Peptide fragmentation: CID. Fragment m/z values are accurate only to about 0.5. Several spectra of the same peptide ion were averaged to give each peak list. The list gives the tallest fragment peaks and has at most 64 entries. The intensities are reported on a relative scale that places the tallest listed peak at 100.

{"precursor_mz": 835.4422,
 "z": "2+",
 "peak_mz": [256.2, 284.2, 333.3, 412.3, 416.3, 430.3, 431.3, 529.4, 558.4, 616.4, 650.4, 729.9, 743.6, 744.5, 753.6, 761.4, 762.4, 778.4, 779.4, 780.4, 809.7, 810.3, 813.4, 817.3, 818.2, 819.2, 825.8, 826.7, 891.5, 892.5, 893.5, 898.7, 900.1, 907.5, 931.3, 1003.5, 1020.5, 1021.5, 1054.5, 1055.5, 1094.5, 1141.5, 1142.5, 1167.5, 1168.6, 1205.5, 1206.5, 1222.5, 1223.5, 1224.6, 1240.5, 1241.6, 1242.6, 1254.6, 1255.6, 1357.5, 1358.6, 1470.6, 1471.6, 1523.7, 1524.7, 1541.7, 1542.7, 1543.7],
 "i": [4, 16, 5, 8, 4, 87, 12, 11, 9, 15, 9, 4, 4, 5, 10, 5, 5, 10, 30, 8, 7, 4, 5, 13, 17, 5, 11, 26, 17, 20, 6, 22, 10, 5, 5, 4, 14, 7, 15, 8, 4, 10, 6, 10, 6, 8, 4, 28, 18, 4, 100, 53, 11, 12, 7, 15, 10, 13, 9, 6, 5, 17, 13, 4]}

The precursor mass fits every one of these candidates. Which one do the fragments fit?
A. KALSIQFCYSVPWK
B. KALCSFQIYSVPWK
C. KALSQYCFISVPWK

Choose B, KALCSFQIYSVPWK.

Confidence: secure
Interpreted peaks:
333.3  y2 +WK
430.3  y3 +P
529.4  y4 +V
616.4  y5 +S
779.4  y6 +Y
892.5  y7 +I
1020.5  y8 +Q
1167.5  y9 +F
1254.6  y10 +S
1357.5  y11 +C
1470.6  y12 +L
1541.7  y13 +A
416.3  b4
650.4  b6 +SF
778.4  b7 +Q
891.5  b8 +I
1054.5  b9 +Y
1141.5  b10 +S
1240.5  b11 +V
412.3  y3-H2O
1003.5  y8-NH3
1222.5  b11-H2O
826.7  p-H2O++
431.3  y3 iso1
780.4  y6 iso1
893.5  y7 iso1
1021.5  y8 iso1
1055.5  b9 iso1
1142.5  b10 iso1
1168.6  y9 iso1
1223.5  b11-H2O iso1
1241.6  b11 iso1
1255.6  y10 iso1
1358.6  y11 iso1
1471.6  y12 iso1
1542.7  y13 iso1